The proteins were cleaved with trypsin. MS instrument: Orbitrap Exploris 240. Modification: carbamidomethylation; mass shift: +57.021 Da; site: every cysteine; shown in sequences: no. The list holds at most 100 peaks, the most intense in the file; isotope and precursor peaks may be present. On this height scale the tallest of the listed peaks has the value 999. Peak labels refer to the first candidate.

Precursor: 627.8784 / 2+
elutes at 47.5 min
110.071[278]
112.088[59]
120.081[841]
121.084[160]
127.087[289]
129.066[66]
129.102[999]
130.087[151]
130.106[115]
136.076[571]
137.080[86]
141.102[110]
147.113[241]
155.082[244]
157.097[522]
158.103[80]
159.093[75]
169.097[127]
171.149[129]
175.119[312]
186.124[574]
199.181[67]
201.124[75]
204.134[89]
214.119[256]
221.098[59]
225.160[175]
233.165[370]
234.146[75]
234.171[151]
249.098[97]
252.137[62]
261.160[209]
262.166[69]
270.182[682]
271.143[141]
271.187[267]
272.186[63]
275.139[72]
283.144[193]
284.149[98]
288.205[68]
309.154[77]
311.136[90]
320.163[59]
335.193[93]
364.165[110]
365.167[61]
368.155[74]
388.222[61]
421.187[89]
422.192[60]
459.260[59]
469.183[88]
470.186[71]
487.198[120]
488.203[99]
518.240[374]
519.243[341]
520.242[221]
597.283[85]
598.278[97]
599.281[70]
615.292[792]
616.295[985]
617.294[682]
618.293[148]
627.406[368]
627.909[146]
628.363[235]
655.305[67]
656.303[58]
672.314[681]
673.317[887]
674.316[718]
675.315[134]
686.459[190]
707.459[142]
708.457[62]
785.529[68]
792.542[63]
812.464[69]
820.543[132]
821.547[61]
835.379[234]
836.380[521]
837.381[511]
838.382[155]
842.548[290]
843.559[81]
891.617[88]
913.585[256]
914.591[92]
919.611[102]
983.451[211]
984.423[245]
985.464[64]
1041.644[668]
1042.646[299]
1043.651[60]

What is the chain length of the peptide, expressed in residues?
Length: 13 residues.

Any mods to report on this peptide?
Nope.

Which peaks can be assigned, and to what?
mz,ion
112.088,immonium R-NH3
175.119,y1
186.124,a2
214.119,b2
271.143,b3
686.459,y6
785.529,y7
842.548,y8
843.559,y8 M+1
913.585,y9
914.591,y9 M+1
1041.644,y11
1042.646,y11 M+1
1043.651,y11 M+2

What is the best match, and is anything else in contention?
NVGAAGVTVVIVR (secure)
Likely interfering peptide: GVLFYGPPGCGK, charge 2, m/z 626.31; its peaks: y1 147.113, b2 157.097, y2 204.134, b3 270.182, y3 364.165, y4 421.187, y5 518.240, y6 615.292, y7 672.314, y8 835.379